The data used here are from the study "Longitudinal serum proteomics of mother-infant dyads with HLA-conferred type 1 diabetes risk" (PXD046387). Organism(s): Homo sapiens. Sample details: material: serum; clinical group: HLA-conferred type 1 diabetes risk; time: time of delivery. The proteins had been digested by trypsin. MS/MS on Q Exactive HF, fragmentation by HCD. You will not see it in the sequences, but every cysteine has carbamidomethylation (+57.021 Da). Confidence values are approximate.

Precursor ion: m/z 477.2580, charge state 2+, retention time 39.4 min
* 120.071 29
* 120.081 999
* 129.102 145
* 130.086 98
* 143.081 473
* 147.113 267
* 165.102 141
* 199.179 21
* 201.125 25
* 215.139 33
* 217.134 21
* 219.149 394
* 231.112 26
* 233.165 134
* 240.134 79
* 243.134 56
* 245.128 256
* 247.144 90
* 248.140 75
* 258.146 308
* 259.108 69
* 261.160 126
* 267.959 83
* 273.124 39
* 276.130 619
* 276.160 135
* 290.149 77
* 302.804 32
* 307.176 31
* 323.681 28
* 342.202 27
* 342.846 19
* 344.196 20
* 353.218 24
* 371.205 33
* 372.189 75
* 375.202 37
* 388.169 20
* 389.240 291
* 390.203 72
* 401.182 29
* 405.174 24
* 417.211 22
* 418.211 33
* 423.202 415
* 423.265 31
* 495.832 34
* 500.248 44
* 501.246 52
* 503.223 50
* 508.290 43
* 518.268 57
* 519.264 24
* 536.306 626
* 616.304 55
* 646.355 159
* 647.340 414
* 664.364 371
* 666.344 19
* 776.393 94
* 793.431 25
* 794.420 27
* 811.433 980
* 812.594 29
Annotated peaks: y1 +K (147.113), y2 +E (276.160), y3 +L (389.240), y4 +F (536.306), y5 +Q (664.364), y6 +F (811.433), b1 +(+43.01)-V (143.081), b2 +F (290.149), b3 +Q (418.211), y1-H2O (129.102), y1-NH3 (130.086), y2-H2O (258.146), y5-H2O (646.355), y5-NH3 (647.340), y5-H2O++ (323.681), y6-H2O (793.431), b3-NH3 (401.182), internal LE-CO (215.139), internal FL-CO (233.165), internal LE (243.134), internal FL (261.160), internal FLE-H2O (372.189), internal FLE (390.203), internal FQF (423.202), immonium F (120.081)
Candidates: {"(+43.01)-VFQFLEK": "moderate"}
Observed mass: 952.501 Da